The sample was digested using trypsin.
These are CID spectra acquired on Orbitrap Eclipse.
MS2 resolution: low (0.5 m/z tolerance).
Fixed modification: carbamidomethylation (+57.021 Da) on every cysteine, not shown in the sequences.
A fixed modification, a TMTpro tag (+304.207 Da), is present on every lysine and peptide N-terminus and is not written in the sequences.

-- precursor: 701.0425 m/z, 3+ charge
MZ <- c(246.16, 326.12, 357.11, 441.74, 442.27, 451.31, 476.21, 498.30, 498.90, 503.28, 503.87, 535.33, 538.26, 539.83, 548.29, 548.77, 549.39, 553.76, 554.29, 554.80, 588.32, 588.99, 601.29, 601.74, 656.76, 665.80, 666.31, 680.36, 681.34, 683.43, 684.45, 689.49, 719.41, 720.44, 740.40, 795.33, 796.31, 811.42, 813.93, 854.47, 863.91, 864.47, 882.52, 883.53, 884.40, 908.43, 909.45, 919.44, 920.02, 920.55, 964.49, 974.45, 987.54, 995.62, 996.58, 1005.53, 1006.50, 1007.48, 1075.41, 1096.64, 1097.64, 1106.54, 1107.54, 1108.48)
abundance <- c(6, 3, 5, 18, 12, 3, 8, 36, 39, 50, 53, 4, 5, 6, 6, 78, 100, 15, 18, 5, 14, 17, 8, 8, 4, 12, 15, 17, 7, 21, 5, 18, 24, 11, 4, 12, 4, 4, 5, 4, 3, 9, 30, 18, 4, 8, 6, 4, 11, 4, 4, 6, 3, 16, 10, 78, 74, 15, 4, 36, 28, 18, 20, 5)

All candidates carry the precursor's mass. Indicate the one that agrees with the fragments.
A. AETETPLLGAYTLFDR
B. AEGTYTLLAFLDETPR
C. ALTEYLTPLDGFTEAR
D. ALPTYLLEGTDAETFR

The peptide is ALTEYLTPLDGFTEAR (C). Matched b and y ions: 4 for A, 3 for B, 14 for C and 1 for D.

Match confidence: 99%
Labelled peaks:
- y9+, 1005.53
- y9++, 503.28
- b7+, 1096.64
- b6++, 498.30
- b5+, 882.52
- b7+ iso1, 1097.64
- b4+, 719.41
- b5++, 441.74
- b5+ iso1, 883.53
- y10+, 1106.54
- y6+, 680.36
- b6+, 995.62
- y10++, 553.76
- b8-H2O++, 588.32
- y7+, 795.33
- b4+ iso1, 720.44
- b6+ iso1, 996.58
- y11-H2O++, 601.29
- y4+, 476.21
- y8+, 908.43
- y6+ iso1, 681.34
- y2+, 246.16
- y7+ iso1, 796.31
- y9-H2O+, 987.54